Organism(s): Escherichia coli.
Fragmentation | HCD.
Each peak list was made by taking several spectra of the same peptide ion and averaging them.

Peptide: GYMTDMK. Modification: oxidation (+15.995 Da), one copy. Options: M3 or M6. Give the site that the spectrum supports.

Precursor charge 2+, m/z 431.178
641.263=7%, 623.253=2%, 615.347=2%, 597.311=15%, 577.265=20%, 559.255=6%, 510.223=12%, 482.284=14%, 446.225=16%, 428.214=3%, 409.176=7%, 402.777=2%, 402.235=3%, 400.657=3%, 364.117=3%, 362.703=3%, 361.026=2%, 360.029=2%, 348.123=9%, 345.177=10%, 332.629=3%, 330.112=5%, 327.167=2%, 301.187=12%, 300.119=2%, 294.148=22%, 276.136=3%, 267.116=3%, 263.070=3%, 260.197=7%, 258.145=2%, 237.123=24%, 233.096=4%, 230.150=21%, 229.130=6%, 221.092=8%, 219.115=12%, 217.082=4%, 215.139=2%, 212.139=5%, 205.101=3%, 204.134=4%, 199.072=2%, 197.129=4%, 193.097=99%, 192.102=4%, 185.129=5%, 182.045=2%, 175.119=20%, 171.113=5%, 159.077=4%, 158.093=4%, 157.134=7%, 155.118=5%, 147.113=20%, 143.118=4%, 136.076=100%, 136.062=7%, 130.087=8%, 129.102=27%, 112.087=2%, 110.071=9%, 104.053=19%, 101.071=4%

Answer: M6 (GYMTDM[Oxidation]K). y2 at 294.148, y3 at 409.176 and y4 at 510.223: consistent with M6, not with M3.

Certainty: near certain
Identified fragments: y1 +K at 147.113 | y2 +M[Oxidation] at 294.148 | y3 +D at 409.176 | y4 +T at 510.223 | y5 +M at 641.263 | b2 +GY at 221.092 | y1-H2O at 129.102 | y1-NH3 at 130.087 | y2-CH4SO at 230.150 | y2-H2O at 276.136 | y3-CH4SO at 345.177 | y4-CH4SO at 446.225 | y5-CH4SO at 577.265 | y5-H2O at 623.253 | a2 at 193.097 | int(TD-H2O) at 199.072 | int(MT-CO) at 205.101 | int(TD) at 217.082 | int(MT) at 233.096 | int(DM[Oxidation]) at 263.070 | int(MTD-H2O) at 330.112 | int(MTD) at 348.123 | int(TDM[Oxidation]) at 364.117 | imm M at 104.053 | imm Y at 136.076